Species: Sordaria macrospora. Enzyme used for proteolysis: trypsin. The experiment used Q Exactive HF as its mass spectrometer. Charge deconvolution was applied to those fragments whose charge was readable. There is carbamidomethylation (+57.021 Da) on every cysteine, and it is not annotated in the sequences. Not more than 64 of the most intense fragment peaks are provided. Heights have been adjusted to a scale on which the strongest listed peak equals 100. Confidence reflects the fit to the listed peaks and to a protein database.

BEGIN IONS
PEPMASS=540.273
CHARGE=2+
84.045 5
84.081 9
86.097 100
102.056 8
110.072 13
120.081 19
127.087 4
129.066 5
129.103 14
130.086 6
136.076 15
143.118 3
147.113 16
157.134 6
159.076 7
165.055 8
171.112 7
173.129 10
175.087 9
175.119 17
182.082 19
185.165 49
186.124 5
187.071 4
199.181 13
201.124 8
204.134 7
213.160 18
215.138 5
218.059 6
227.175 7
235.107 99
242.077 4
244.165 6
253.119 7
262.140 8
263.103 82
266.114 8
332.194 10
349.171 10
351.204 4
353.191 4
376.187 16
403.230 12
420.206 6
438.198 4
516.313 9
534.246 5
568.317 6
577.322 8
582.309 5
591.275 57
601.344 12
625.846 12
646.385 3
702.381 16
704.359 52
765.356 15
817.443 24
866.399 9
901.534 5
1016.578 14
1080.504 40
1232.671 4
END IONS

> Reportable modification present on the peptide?
None.

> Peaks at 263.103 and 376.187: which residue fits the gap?
The gap equals 113.084 and corresponds to leucine or isoleucine (L/I), which has a residue mass of 113.084.

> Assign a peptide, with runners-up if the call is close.
DFLLGNASDK
ID confidence: secure, 99%
Could also be: none

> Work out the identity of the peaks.
imm K-NH3 84.08, imm L/I 86.10, imm F 120.08, y1-H2O 129.10, y1-NH3 130.09, internal LG-CO 143.12, y1 147.11, internal AS 159.08, internal LG 171.11, internal LL-CO 199.18, internal LL 227.18, a2 235.11, y2 262.14, b2 263.10, y3 349.17, b3 376.19, y4 420.21, y6 591.28, y7 704.36, y8 817.44